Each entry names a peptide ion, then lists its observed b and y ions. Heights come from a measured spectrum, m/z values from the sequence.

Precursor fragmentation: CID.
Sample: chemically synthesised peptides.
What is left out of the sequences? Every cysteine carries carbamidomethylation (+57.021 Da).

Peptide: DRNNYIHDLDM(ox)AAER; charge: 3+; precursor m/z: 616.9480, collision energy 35
175.119	1	y1
272.135	3	b2
304.162	3	y2
332.146	6	b5^2
375.199	8	y3
386.178	3	b3
388.688	3	b6^2
446.236	11	y4
457.217	45	b7^2
468.708	1	y8^2
500.221	11	b4
514.731	99	b8^2
537.238	36	y9^2
571.273	24	b9^2
593.271	35	y5
628.786	47	b10^2
663.284	36	b5
675.311	1	y11^2
702.304	16	b11^2
708.298	34	y6
732.333	1	y12^2
737.823	14	b12^2
773.341	8	b13^2
776.369	100	b6
789.354	5	y13^2
821.382	38	y7
837.862	20	b14^2
913.427	5	b7
936.409	56	y8
1028.454	1	b8
1073.468	19	y9

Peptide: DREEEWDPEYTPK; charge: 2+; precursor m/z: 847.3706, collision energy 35
244.166	4	y2
272.135	5	b2
345.213	19	y3
367.690	3	y6^2
401.178	6	b3
508.277	6	y4
530.221	8	b4
637.319	2	y5
659.263	13	b5
675.268	1	b10^2
725.792	2	b11^2
734.372	100	y6
774.318	2	b12^2
789.857	13	y12^2
849.399	1	y7
960.369	59	b7
1035.478	39	y8
1164.521	23	y9
1186.465	5	b9
1293.563	26	y10
1349.528	17	b10
1422.606	23	y11
1450.576	18	b11
1547.629	1	b12

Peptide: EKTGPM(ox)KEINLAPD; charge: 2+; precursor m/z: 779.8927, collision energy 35
231.098	15	y2
302.135	5	y3
359.193	1	b3
523.763	1	y9^2
572.289	3	y10^2
572.787	3	b10^2
600.800	4	y11^2
629.329	5	b11^2
642.346	13	y6
651.324	11	y12^2
660.302	3	b6
664.848	100	b12^2
713.374	8	b13^2
715.371	5	y13^2
771.388	49	y7
899.483	4	y8
1030.524	5	b9
1144.567	3	b10
1200.593	2	y11
1257.651	10	b11
1301.641	2	y12
1328.688	61	b12

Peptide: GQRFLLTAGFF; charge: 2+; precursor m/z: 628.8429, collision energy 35
313.155	14	y2
342.188	4	b3
370.176	12	y3
441.213	14	y4
444.259	3	b8^2
472.769	16	b9^2
489.257	23	b4
536.303	1	y9^2
542.261	35	y5
546.303	100	b10^2
600.332	13	y10^2
602.341	29	b5
655.345	16	y6
715.425	57	b6
768.429	3	y7
816.473	38	b7
887.510	49	b8
915.497	5	y8
944.531	34	b9
1071.599	3	y9
1091.600	13	b10

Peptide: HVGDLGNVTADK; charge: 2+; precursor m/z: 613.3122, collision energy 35
237.135	29	b2
262.140	2	y2
333.177	3	y3
409.183	11	b4
434.225	7	y4
522.267	6	b5
544.783	2	y11^2
579.289	1	b6
647.336	1	y6
693.331	2	b7
704.357	10	y7
792.400	7	b8
817.441	19	y8
893.448	4	b9
932.468	4	y9
964.485	5	b10
989.490	100	y10
1079.512	9	b11
1088.558	17	y11

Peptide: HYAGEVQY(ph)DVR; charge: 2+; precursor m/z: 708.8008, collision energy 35
274.187	45	y2
301.130	38	b2
329.153	1	b6^2
372.167	5	b3
389.214	2	y3
429.188	3	b4
430.189	3	y6^2
494.710	2	y7^2
514.697	2	b8^2
523.221	2	y8^2
558.231	12	b5
558.740	6	y9^2
572.211	1	b9^2
621.745	1	b10^2
632.244	9	y4
640.271	13	y10^2
657.299	12	b6
760.303	7	y5
785.358	7	b7
859.371	21	y6
988.414	5	y7
1028.387	2	b8
1045.435	43	y8
1116.472	100	y9
1143.414	85	b9
1242.483	6	b10
1279.535	20	y10

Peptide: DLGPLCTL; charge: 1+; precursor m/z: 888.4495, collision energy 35
383.193	3	b4
393.180	8	y3
496.277	21	b5
603.317	44	y5
656.307	49	b6
660.339	100	y6
757.355	44	b7
773.423	3	y7

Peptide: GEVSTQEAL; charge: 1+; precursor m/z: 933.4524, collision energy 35
286.140	2	b3
460.240	7	y4
474.219	2	b5
561.288	7	y5
602.278	15	b6
648.320	11	y6
731.321	46	b7
747.388	13	y7
802.358	100	b8

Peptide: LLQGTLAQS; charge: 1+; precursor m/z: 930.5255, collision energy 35
355.234	9	b3
412.255	1	b4
418.230	2	y4
513.303	8	b5
519.277	1	y5
576.299	9	y6
626.387	39	b6
697.424	55	b7
704.357	30	y7
817.441	4	y8
825.483	100	b8

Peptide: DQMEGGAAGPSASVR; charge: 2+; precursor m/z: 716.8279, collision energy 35
244.093	5	b2
274.187	2	y2
361.219	7	y3
375.133	4	b3
432.257	5	y4
465.244	1	y11^2
504.176	6	b4
519.289	2	y5
529.765	2	y12^2
561.197	6	b5
595.285	19	y13^2
616.341	25	y6
618.219	5	b6
659.314	100	y14^2
673.363	77	y7
689.256	20	b7
744.400	36	y8
760.293	30	b8
815.437	6	y9
817.315	15	b9
872.458	10	y10
929.480	23	y11
1001.399	3	b11
1058.522	12	y12
1072.436	6	b12
1159.468	3	b13
1189.563	6	y13
1258.537	7	b14

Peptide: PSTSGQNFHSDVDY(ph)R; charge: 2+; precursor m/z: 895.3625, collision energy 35
286.140	1	b3
373.172	2	b4
418.149	47	y2
430.193	2	b5
486.185	1	y7^2
522.231	1	b10^2
533.176	6	y3
558.252	3	b6
559.719	3	y8^2
616.740	1	y9^2
632.244	13	y4
672.295	3	b7
686.792	1	b13^2
709.280	2	y11^2
747.271	10	y5
752.796	7	y12^2
803.320	16	y13^2
808.307	6	b14^2
819.363	7	b8
834.303	19	y6
846.836	100	y14^2
956.422	13	b9
971.362	15	y7
1043.454	5	b10
1118.430	9	y8
1158.481	10	b11
1232.473	8	y9
1257.549	6	b12
1372.576	45	b13
1417.553	3	y11

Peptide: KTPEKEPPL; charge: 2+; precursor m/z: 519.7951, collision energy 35
229.155	12	y2
230.150	19	b2
326.207	42	y3
327.203	6	b3
405.224	31	y7^2
454.248	6	b8^2
455.250	27	y4
456.245	10	b4
583.345	2	y5
584.340	6	b5
712.388	2	y6
713.383	13	b6
809.440	100	y7
810.436	40	b7
910.488	25	y8

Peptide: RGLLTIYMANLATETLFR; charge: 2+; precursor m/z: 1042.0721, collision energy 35
435.271	7	y3
440.298	3	b4
510.289	7	b9^2
536.319	47	y4
541.346	10	b5
567.310	3	b10^2
623.852	17	b11^2
654.430	17	b6
659.371	3	b12^2
665.362	7	y5
766.409	10	y6
771.903	10	y13^2
774.416	7	b14^2
817.493	20	b7
822.427	7	y14^2
824.940	10	b15^2
837.446	13	y7
878.969	20	y15^2
881.482	10	b16^2
935.511	7	y16^2
948.534	23	b8
950.531	13	y8
955.016	10	b17^2
964.021	7	y17^2
1019.571	100	b9
1064.573	10	y9
1133.614	23	b10
1135.611	20	y10
1246.698	17	b11
1266.651	20	y11
1317.735	33	b12
1418.782	7	b13
1429.714	30	y12
1542.798	10	y13
1547.825	40	b14
1643.846	7	y14
1648.873	10	b15
1756.930	3	y15
1761.957	7	b16
1909.025	10	b17
1927.036	10	y17